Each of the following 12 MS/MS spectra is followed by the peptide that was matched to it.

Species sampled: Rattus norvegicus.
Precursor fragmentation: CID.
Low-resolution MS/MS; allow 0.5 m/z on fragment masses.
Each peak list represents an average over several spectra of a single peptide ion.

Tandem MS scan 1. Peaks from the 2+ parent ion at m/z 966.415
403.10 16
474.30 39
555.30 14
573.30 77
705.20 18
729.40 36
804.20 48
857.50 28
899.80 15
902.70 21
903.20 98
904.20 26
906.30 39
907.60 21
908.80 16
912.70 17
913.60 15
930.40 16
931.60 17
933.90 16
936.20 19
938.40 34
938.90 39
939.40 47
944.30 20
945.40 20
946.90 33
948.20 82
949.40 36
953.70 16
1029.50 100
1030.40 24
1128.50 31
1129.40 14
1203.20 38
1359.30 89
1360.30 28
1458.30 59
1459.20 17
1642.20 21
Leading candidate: C[+39.9949]GGC[+57.0215]GDDVVGDGAGVVALDR - fairly high
Bonds covered: 8 of 19
Interpreted peaks: 403.10 = y3, 474.30 = y4, 555.30 = y5-H2O, 573.30 = y5, 705.20 = b7, 729.40 = y7, 804.20 = b8, 857.50 = y9, 903.20 = b9, 904.20 = b9 iso1, 1029.50 = y11, 1030.40 = y11 iso1, 1128.50 = y12, 1129.40 = y12 iso1, 1203.20 = b13, 1359.30 = b15, 1360.30 = b15 iso1, 1458.30 = b16, 1459.20 = b16 iso1

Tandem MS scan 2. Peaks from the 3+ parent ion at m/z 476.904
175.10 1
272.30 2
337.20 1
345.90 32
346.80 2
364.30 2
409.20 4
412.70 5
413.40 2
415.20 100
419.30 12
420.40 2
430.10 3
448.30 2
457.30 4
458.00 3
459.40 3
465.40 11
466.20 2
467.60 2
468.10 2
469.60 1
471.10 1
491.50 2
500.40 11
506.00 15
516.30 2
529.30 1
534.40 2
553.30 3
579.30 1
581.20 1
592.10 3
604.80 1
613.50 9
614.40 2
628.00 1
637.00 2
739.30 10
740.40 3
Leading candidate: GESRPPDRDFPR - high
Bonds covered: 7 of 11
Interpreted peaks: 272.30 = y2, 345.90 = y5++, 415.20 = y10+++, 419.30 = y3, 420.40 = y3 iso1, 430.10 = b4, 458.00 = y11+++, 500.40 = y8++, 506.00 = b9++, 534.40 = y4, 739.30 = b7, 740.40 = b7 iso1

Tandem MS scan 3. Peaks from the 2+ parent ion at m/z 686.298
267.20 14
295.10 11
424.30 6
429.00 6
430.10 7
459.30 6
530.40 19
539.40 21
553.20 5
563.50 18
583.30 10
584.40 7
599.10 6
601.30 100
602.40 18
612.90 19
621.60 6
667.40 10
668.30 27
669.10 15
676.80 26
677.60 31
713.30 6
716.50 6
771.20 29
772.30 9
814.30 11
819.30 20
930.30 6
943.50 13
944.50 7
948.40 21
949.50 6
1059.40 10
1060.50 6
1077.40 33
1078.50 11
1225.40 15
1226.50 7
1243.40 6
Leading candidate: FFEECDPNKDK - high
Bonds covered: 7 of 10
Interpreted peaks: 267.20 = a2, 295.10 = b2, 424.30 = b3, 530.40 = y9-H2O++, 539.40 = y9++, 553.20 = b4, 583.30 = y5-H2O, 601.30 = y5, 602.40 = y5 iso1, 612.90 = y10++, 677.60 = p-H2O++, 716.50 = y6, 771.20 = b6, 772.30 = b6 iso1, 819.30 = y7, 930.30 = y8-H2O, 948.40 = y8, 949.50 = y8 iso1, 1059.40 = y9-H2O, 1060.50 = y9-H2O iso1, 1077.40 = y9, 1078.50 = y9 iso1, 1225.40 = b10, 1226.50 = b10 iso1

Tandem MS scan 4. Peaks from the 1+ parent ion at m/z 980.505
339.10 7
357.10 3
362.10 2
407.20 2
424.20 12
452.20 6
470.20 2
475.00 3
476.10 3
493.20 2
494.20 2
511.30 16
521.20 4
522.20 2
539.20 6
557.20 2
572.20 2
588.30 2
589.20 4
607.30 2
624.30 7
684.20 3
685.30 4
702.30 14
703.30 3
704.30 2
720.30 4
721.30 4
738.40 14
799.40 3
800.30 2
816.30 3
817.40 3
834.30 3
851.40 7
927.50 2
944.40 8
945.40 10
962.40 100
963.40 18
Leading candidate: ELNLSYNK - high
Bonds covered: 5 of 7
Interpreted peaks: 424.20 = y3, 452.20 = b4-H2O, 511.30 = y4, 624.30 = y5, 702.30 = b6-H2O, 703.30 = b6-H2O iso1, 738.40 = y6, 851.40 = y7, 962.40 = p-H2O

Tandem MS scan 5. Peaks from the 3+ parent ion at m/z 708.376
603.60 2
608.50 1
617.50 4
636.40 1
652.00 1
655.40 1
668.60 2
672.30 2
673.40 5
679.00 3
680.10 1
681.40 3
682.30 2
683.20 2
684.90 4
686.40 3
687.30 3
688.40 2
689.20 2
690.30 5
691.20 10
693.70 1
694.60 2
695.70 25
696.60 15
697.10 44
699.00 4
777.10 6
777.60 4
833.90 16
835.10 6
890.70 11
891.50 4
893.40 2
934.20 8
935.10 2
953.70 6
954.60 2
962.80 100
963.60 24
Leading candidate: AQGSINYPSSPKPVEPLNPK - fairly high
Bonds covered: 7 of 19
Interpreted peaks: 695.70 = y13++, 697.10 = y6, 777.10 = y14++, 833.90 = y15++, 890.70 = y16++, 934.20 = y17++, 962.80 = y18++

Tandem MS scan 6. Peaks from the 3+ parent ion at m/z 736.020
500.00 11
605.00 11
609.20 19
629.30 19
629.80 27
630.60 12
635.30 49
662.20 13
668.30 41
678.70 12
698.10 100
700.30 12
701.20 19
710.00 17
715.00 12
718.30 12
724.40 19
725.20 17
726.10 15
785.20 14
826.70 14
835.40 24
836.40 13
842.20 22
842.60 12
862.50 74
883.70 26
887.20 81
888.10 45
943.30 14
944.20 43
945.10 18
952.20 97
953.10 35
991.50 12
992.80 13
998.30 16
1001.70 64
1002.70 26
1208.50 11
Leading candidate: DGFNPAHVEAGLYGSHIHVW - fairly high
Bonds covered: 9 of 19
Interpreted peaks: 500.00 = y8++, 605.00 = b12++, 629.80 = y17+++, 635.30 = b18+++, 668.30 = b19+++, 698.10 = y19+++, 715.00 = b14++, 835.40 = y7, 836.40 = y7 iso1, 883.70 = b17++, 887.20 = y16++, 944.20 = y17++, 952.20 = b18++, 998.30 = y8, 1001.70 = b19++, 1208.50 = b12

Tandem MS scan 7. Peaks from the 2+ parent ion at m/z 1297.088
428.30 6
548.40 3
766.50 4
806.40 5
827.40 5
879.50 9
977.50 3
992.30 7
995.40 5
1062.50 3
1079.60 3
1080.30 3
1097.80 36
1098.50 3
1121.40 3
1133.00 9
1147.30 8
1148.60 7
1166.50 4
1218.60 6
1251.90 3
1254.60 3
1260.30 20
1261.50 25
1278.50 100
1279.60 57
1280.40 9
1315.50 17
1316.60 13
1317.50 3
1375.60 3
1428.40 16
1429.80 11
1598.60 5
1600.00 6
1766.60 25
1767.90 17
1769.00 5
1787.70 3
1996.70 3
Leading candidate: EAQAPTGGDPAGLLPPEWEEDEER - fairly high
Bonds covered: 11 of 23
Interpreted peaks: 548.40 = y4, 806.40 = y6, 827.40 = b9, 977.50 = b11-H2O, 992.30 = y7, 995.40 = b11, 1097.80 = y20++, 1121.40 = y8, 1133.00 = y21++, 1147.30 = b13-H2O, 1148.60 = b13-NH3, 1218.60 = y9, 1261.50 = b14-NH3, 1278.50 = b14, 1279.60 = b14 iso1, 1315.50 = y10, 1316.60 = y10 iso1, 1375.60 = b15, 1428.40 = y11, 1598.60 = y13, 1766.60 = y15, 1787.70 = b18

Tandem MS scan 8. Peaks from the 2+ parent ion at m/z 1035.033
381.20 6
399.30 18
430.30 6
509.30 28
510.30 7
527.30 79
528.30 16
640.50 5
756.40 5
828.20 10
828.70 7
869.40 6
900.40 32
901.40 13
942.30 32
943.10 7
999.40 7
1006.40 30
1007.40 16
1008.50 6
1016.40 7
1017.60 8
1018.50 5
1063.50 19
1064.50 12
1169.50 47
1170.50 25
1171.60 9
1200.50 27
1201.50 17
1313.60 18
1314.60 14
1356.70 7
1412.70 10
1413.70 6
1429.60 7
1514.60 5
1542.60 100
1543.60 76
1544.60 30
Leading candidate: ADLDEIVLHYPYIPPGEK - high
Bonds covered: 11 of 17
Interpreted peaks: 430.30 = y4, 527.30 = y5, 528.30 = y5 iso1, 756.40 = b7, 828.20 = y14++, 869.40 = b8, 900.40 = y8, 901.40 = y8 iso1, 942.30 = y16++, 999.40 = y17++, 1006.40 = b9, 1007.40 = b9 iso1, 1063.50 = y9, 1064.50 = y9 iso1, 1169.50 = b10, 1170.50 = b10 iso1, 1200.50 = y10, 1201.50 = y10 iso1, 1313.60 = y11, 1314.60 = y11 iso1, 1412.70 = y12, 1413.70 = y12 iso1, 1429.60 = b12, 1542.60 = b13, 1543.60 = b13 iso1

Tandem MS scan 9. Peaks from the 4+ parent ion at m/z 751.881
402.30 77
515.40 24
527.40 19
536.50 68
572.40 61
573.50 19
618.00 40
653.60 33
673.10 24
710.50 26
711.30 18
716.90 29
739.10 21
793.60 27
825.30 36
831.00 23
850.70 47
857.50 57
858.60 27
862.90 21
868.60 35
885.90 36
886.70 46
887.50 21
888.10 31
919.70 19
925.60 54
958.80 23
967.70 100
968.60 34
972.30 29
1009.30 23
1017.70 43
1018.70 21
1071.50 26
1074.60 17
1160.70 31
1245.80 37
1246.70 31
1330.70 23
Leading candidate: GHTEIDTAFVYANGQSETILGDLGLGLGR - high
Bonds covered: 12 of 28
Interpreted peaks: 402.30 = y4, 515.40 = y5, 527.40 = b10-H2O++, 536.50 = b10++, 572.40 = y6, 573.50 = y6 iso1, 618.00 = b11++, 653.60 = b12++, 710.50 = b13++, 739.10 = b14++, 793.60 = y16++, 825.30 = b8, 850.70 = y17++, 857.50 = y9, 858.60 = y9 iso1, 885.90 = y18++, 967.70 = y19++, 1071.50 = b10, 1074.60 = b20++, 1160.70 = b22++, 1245.80 = b24++, 1330.70 = b26++

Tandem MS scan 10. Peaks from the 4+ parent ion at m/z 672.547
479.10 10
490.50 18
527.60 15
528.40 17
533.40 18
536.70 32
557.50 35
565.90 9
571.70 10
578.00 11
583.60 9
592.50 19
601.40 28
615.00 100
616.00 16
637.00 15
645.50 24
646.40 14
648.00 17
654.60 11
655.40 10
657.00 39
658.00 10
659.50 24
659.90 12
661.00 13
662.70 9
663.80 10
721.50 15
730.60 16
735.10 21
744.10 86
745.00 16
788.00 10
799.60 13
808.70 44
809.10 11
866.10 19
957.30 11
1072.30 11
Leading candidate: EEEVDADAAAAEEEDGEFLGMKGFK - fairly high
Bonds covered: 5 of 24
Interpreted peaks: 479.10 = y4, 536.70 = b11++, 557.50 = y10++, 601.40 = b12++, 615.00 = y11++, 657.00 = b13-H2O++, 721.50 = b14-H2O++, 730.60 = b14++, 744.10 = y13++, 788.00 = b15++, 808.70 = y14++, 1072.30 = b11

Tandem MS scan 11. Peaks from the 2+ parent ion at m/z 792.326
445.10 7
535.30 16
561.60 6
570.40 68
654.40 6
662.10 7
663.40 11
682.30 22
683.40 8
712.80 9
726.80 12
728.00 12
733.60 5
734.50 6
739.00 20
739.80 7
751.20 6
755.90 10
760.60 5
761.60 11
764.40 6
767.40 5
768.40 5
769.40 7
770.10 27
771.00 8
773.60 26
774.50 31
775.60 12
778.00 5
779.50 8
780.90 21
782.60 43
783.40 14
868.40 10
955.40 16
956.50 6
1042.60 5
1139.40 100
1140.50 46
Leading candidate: EEGEPSSADFGSSER - high
Bonds covered: 7 of 14
Interpreted peaks: 445.10 = b4, 535.30 = y5, 570.40 = y11++, 654.40 = y13-H2O++, 663.40 = y13++, 682.30 = y6, 683.40 = y6 iso1, 728.00 = y14++, 769.40 = b8-H2O, 868.40 = y8, 955.40 = y9, 956.50 = y9 iso1, 1139.40 = y11, 1140.50 = y11 iso1

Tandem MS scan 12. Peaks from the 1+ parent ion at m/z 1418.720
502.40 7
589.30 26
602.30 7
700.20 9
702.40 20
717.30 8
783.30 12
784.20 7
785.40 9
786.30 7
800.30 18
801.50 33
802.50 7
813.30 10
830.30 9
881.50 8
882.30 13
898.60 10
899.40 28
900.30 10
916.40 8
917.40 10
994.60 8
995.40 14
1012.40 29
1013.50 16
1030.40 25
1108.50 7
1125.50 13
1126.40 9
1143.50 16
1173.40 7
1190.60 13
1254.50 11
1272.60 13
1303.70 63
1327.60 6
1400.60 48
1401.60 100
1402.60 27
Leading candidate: DIC[+57.0215]NDVLSLLEK - high
Bonds covered: 10 of 11
Interpreted peaks: 589.30 = y5, 702.40 = y6, 717.30 = b6, 801.50 = y7, 802.50 = y7 iso1, 830.30 = b7, 898.60 = y8-H2O, 899.40 = b8-H2O, 900.30 = b8-H2O iso1, 916.40 = y8, 917.40 = b8, 1012.40 = b9-H2O, 1013.50 = b9-H2O iso1, 1030.40 = b9, 1125.50 = b10-H2O, 1126.40 = b10-H2O iso1, 1143.50 = b10, 1190.60 = y10, 1254.50 = b11-H2O, 1272.60 = b11, 1303.70 = y11, 1400.60 = p-H2O, 1401.60 = p-NH3